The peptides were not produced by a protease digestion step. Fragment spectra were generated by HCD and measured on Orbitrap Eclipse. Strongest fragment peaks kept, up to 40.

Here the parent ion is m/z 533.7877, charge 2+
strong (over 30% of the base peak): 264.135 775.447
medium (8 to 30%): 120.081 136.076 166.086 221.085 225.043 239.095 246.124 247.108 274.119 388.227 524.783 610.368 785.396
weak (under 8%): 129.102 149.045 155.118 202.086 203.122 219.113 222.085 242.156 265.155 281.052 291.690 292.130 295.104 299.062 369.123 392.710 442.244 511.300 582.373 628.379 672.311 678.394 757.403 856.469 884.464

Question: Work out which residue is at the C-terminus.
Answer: That is phenylalanine (F).

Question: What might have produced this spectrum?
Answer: QYPGRSLVF
P(correct): 99%

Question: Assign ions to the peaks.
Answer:
mz,ion
775.447,y7
264.135,a2
166.086,y1
524.783,p-H2O^2+
785.396,b7-NH3
120.081,Imm-F
274.119,b2-H2O
610.368,int(PGRSLV)
136.076,Imm-Y
388.227,y7^2+
884.464,b8-NH3
678.394,y6
292.130,b2
672.311,b6-NH3
511.300,int(PGRSL)
442.244,b8-H2O^2+
265.155,y2
392.710,b7-H2O^2+

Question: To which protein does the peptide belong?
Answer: ATP-dependent RNA helicase DDX24 (DDX24, Q9GZR7), residues 585 to 593.

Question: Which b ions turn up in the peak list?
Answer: b2.

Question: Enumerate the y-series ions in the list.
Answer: y1, y2, y6 and y7.